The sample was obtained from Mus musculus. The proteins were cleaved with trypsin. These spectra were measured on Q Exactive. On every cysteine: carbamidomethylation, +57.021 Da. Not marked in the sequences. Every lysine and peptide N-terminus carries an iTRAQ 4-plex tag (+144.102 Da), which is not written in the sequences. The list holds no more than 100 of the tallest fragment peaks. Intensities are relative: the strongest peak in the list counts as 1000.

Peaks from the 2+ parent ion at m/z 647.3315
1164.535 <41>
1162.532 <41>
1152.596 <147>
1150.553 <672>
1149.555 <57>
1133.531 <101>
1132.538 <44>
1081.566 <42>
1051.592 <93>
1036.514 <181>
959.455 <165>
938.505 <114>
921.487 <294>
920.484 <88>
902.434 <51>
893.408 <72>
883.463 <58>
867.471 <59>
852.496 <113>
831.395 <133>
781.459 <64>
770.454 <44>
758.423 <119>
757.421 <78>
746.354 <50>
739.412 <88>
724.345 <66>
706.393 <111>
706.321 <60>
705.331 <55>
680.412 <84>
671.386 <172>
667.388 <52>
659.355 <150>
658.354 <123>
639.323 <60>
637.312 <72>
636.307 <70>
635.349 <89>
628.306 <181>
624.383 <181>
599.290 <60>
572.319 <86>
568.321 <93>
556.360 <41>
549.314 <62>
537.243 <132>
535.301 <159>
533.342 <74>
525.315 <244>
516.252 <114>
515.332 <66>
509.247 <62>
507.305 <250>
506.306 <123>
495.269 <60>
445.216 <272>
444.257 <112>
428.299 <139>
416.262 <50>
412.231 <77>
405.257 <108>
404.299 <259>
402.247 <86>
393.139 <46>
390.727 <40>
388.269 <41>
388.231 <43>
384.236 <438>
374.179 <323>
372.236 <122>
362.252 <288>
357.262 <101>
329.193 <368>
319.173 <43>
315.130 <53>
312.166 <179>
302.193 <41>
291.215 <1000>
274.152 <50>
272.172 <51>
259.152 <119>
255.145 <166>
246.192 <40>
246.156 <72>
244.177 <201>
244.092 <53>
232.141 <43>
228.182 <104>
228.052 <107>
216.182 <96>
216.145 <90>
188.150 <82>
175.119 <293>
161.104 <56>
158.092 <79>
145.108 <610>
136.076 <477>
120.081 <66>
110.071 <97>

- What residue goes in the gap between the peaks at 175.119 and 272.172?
  Gap of 97.053 observed, consistent with residue mass 97.053 for proline (P).

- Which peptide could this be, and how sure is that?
  NDYVSLEGPR
Est. probability: 99%

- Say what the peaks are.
  175.119: y1
272.172: y2
329.193: y3
658.354: y6
757.421: y7
920.484: y8
259.152: b1
374.179: b2
537.243: b3
636.307: b4
158.092: y1-NH3
255.145: y2-NH3
312.166: y3-NH3
739.412: y7-H2O
705.331: b5-H2O
706.321: b5-NH3
509.247: a3
136.076: Y immonium
145.108: cleaved tag

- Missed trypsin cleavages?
  No.

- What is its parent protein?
  Tektin bundle-interacting protein 1 (Tektip1, A6H6Q4), residues 29 to 38.

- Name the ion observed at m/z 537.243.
  The ion b3 accounts for m/z 537.243: the first 3 residues (NDY), charge 1+.

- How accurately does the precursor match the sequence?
  The error is +0.1 ppm, given a calculated m/z of 647.3314.